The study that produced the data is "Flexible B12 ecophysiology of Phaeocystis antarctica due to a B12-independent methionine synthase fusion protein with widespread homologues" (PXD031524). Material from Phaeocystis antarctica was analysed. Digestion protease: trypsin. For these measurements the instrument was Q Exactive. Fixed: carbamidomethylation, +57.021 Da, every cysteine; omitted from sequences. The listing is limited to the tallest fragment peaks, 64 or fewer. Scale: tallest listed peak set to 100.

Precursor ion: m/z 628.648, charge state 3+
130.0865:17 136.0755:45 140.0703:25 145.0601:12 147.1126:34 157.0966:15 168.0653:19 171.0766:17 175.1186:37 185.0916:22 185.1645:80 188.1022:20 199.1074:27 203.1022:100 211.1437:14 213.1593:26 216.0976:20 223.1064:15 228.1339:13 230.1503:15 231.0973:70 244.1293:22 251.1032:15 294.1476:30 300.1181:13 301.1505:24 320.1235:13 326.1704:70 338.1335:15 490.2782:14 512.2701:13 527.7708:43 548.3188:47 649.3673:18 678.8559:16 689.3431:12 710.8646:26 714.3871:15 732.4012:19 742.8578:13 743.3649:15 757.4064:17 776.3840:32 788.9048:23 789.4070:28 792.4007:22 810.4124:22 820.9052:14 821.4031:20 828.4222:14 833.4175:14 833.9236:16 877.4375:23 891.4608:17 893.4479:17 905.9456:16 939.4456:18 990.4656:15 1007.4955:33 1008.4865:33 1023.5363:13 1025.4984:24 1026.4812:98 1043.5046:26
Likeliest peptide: SGVGVSSMGVM[+31.9898]KPDLIM[+15.9949]K
Reliability: unlikely
Runners-up: SGVGVSSM[+31.9898]GVMKPDLIM[+15.9949]K, unlikely
Same sequence; the site is what is uncertain.
Measured neutral mass: 1882.922 Da
Ion assignments, assuming the first: y_1 at 147.1126; y_2 at 294.1476; y_15-CH4SO++ isotope at 789.4070; y_13-CH4SO++ at 710.8646; b_4 at 301.1505; y_15-CH4SO++ at 788.9048; b_3 at 244.1293; y_14++ at 792.4007; y_15++ isotope at 821.4031; y_6 at 732.4012; y_1-NH3 at 130.0865; y_2-CH4SO at 230.1503; y_6-H2O at 714.3871; y_13++ isotope at 743.3649; y_15++ at 820.9052; y_8++ at 512.2701; y_13++ at 742.8578; y_8 at 1023.5363; b_2 at 145.0601